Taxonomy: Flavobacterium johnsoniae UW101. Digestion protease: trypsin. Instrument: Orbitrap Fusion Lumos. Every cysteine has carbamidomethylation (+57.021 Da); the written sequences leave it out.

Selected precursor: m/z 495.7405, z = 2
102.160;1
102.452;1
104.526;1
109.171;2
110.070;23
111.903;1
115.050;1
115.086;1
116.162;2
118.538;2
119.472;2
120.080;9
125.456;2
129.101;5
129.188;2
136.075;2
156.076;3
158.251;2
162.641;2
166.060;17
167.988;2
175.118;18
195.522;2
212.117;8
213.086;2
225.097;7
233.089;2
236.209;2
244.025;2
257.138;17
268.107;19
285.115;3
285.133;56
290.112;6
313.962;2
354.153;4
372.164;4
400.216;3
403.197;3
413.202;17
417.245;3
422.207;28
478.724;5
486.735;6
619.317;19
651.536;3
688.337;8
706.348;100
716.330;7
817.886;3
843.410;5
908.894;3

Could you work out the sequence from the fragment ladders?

From precursor m/z 495.7405 and charge 2+, the neutral mass comes to 989.466 Da.

Series: y; read from: C-terminus; start: water plus a proton (19.018):
y1 175.118: +156.100 = R
y3 417.245: +242.127 = a gap (could be E + L/I, or K + N, in either order)
y ion 619.317: +202.072 = a gap (could be A + M, or D + S, in either order)
y ion 706.348: +87.031 = S
y ion 843.410: +137.062 = H
Subtracting the last y ion from MH+: 147.06 = F

b series, read from the N-terminus, beginning at a proton (1.007):
b2 285.133: +284.126 = a gap (could be F + H, in either order)
b3 372.164: +87.031 = S

Sequence with mass gaps: FHS<gap 202.072><gap 242.127>R.

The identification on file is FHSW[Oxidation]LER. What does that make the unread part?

W[Oxidation] weighs 202.074, for the gap of 202.072.
LE weighs 242.127, for the gap of 242.127.
Peptide mass: 989.472 Da (calculated).

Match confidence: probable, 90%
Marked peaks:
175.118  y1 +R
417.245  y3 +LE
619.317  y4 +W[Oxidation]
706.348  y5 +S
843.410  y6 +H
422.207  y6++
285.133  b2 +FH
372.164  b3 +S
400.216  y3-NH3
688.337  y5-H2O
413.202  y6-H2O++
354.153  b3-H2O
257.138  a2
486.735  parent-H2O++
225.097  internal HS
290.112  internal SW[Oxidation]
403.197  internal SW[Oxidation]L
110.070  imm. H
120.080  imm. F